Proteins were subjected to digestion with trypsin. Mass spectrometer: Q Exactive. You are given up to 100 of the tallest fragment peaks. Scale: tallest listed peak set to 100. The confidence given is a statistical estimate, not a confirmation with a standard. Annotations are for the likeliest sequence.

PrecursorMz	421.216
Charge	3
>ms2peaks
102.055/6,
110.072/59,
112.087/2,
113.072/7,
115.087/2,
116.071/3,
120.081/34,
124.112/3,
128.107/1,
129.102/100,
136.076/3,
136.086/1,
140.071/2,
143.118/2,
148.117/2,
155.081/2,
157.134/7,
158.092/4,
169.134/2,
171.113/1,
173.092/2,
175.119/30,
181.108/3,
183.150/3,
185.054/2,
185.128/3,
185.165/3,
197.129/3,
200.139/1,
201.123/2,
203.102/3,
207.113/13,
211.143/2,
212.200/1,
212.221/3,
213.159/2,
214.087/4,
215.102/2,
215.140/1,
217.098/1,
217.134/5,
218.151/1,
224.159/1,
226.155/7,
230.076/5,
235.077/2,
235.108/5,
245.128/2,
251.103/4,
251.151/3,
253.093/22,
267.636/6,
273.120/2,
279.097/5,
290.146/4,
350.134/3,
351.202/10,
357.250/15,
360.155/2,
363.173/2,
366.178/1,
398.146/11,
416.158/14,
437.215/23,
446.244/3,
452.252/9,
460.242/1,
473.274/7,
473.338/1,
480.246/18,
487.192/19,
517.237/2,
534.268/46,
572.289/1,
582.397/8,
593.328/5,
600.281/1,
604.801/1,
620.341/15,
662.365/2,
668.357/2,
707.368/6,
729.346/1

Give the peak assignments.
  110.072 H immonium
  534.268 y4
  120.081 F immonium
  175.119 y1
  437.215 y3
  253.093 b2
  487.192 b4
  416.158 b3
  207.113 int YA-CO
  398.146 b3-H2O
  157.134 int AL-CO
  226.155 int KP
  267.636 y4++
  217.134 int PF-CO
  235.108 int YA
  279.097 int DY
  158.092 y1-NH3
  290.146 y2
  251.103 int DY-CO
  136.076 Y immonium
  185.128 int AL
  350.134 int DYA
  273.120 y2-NH3
  517.237 y4-NH3
  662.365 y5
  112.087 R-NH3 immonium
  360.155 int PFD
  245.128 int PF
  600.281 b5

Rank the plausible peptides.
HDYALKPFDR 0.99

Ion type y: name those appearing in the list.
y1, y2, y3, y4 and y5.

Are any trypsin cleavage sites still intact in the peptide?
No.

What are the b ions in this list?
b2, b3, b4 and b5.